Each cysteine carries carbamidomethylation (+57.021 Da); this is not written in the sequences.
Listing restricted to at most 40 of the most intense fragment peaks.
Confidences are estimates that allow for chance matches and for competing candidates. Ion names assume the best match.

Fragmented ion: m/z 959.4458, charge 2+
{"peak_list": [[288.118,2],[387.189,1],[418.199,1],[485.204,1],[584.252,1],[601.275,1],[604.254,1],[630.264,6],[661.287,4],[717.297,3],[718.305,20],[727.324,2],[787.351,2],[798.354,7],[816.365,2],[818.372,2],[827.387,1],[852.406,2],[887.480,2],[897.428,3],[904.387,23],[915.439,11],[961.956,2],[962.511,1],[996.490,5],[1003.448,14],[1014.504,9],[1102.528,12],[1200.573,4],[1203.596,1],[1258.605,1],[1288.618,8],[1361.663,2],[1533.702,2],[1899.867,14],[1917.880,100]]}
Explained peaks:
mz,ion
418.20,y4
604.25,y6 +AD
661.29,y7 +G
718.31,y8 +G
904.39,y9 +W
1003.45,y10 +V
1102.53,y11 +V
1288.62,y13 +SV
288.12,b3 +GTE
387.19,b4 +V
630.26,b7 +DGA
717.30,b8 +S
816.37,b9 +V
915.44,b10 +V
1014.50,b11 +V
1200.57,b12 +W
798.35,b9-H2O
897.43,b10-H2O
996.49,b11-H2O
1917.88,precursor
Candidate sequences:
* GTEVDGASVVVWGGADADGR, probability 99%
Calculated monoisotopic mass: 1916.8864 Da
Precursor mass error: -4.9 ppm
Intensity explained: 87%
Bonds covered: 11 of 19
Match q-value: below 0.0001
Source protein: Galactose oxidase (PDIGIT_LOCUS13234, A0A9W4UPS5)
Taxon: Periconia digitata
Observed mass: 1916.877 Da
Order taken from the database: G1-E3, D5-A7, A15-D16, A17-R20

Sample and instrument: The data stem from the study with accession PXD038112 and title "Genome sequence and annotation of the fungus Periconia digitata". Sample origin: Periconia digitata. Conditions of this sample: strain: Y3 (CNCM I-4278); material: mycelium. For digestion, trypsin was used. Instrument for these spectra: timsTOF Pro.